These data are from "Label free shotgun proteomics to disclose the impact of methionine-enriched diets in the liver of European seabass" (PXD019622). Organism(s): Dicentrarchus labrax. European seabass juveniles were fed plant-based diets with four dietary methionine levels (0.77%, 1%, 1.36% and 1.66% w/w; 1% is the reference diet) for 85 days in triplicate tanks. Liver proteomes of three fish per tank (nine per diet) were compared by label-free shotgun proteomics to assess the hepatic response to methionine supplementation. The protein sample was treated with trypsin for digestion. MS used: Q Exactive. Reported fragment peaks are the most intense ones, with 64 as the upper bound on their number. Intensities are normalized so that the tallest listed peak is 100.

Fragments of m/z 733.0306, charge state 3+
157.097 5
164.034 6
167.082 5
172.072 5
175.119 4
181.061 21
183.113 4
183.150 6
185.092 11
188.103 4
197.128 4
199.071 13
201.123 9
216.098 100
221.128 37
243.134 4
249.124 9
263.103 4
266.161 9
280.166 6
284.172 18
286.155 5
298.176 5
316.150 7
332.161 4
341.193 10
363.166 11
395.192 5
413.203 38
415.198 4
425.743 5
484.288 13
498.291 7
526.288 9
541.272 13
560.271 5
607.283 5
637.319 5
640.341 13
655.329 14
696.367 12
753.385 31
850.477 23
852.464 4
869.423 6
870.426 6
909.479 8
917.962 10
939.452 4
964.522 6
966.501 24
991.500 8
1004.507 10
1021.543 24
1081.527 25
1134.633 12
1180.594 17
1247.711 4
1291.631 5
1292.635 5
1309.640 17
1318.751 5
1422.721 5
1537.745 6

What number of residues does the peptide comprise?
It contains 21 residues.

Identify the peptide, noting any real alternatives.
SQFPSLDIEVDGGVGPDSIHK 0.99

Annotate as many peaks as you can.
157.097 = internal GV | 167.082 = internal PS-H2O | 183.113 = internal SL-H2O | 185.092 = internal PS | 188.103 = a2 | 199.071 = b2-NH3 | 201.123 = internal SL | 216.098 = b2 | 243.134 = internal IE | 266.161 = y2-H2O | 280.166 = internal PSL-H2O | 284.172 = y2 | 298.176 = internal PSL | 316.150 = internal SLD | 332.161 = internal FPS | 363.166 = b3 | 413.203 = internal PSLD | 484.288 = y4 | 526.288 = internal PSLDI | 541.272 = y11²⁺ | 655.329 = y13²⁺ | 696.367 = y6 | 753.385 = y7 | 852.464 = y8 | 909.479 = y9 | 917.962 = y18²⁺ | 966.501 = y10 | 991.500 = y19²⁺ | 1081.527 = y11 | 1180.594 = y12 | 1291.631 = y13-H2O | 1292.635 = y13-H2O isotope | 1309.640 = y13 | 1422.721 = y14 | 1537.745 = y15

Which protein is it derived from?
Ribulose-phosphate 3-epimerase (rpe, A0A8C4P0E6), residues 174 to 194.

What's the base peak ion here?
m/z 216.098, ion b2, the first 2 residues (SQ), charge 1+.

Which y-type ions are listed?
y2, y4, y6, y7, y8, y9, y10, y11, y12, y13, y14, y15, y18 and y19.